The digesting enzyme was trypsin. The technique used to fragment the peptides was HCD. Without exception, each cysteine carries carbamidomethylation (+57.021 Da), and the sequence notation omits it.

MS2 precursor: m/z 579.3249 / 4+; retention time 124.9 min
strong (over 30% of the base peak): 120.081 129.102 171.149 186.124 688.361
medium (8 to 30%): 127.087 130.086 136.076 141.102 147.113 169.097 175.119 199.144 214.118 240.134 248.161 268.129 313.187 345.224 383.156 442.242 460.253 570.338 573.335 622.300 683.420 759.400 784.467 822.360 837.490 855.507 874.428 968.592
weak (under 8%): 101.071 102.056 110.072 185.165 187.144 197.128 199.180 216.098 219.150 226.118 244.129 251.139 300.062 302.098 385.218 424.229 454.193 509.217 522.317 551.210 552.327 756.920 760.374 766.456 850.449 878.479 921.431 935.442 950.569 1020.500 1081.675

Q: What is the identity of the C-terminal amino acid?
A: Lysine, K.

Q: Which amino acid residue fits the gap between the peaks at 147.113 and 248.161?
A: Observed difference: 101.048. Matching residue: threonine (T). Residue mass: 101.048.

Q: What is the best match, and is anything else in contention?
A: NVVVFDKSSEQILATLKGHTK
Chance of being right: 99%

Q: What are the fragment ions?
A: 101.071 = imm(Q), 102.056 = imm(E), 110.072 = imm(H), 120.081 = imm(F), 129.102 = y1-H2O, 130.086 = y1-NH3, 147.113 = y1, 171.149 = internal VV-CO, 186.124 = a2, 199.144 = internal VV, 214.118 = b2, 244.129 = internal DK, 248.161 = y2, 313.187 = b3, 385.218 = y3, 424.229 = y4-H2O, 442.242 = y4, 552.327 = y5-H2O, 570.338 = y5, 683.420 = y6, 756.920 = y14++, 766.456 = y7-H2O, 784.467 = y7, 837.490 = y8-H2O, 855.507 = y8, 878.479 = y16++, 950.569 = y9-H2O, 968.592 = y9, 1081.675 = y10

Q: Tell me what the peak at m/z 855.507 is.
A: The ion y8 accounts for m/z 855.507: the last 8 residues (ATLKGHTK), charge 1+.

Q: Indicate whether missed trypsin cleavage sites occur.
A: Yes, 2; the enzyme did not cut after K7 and K17.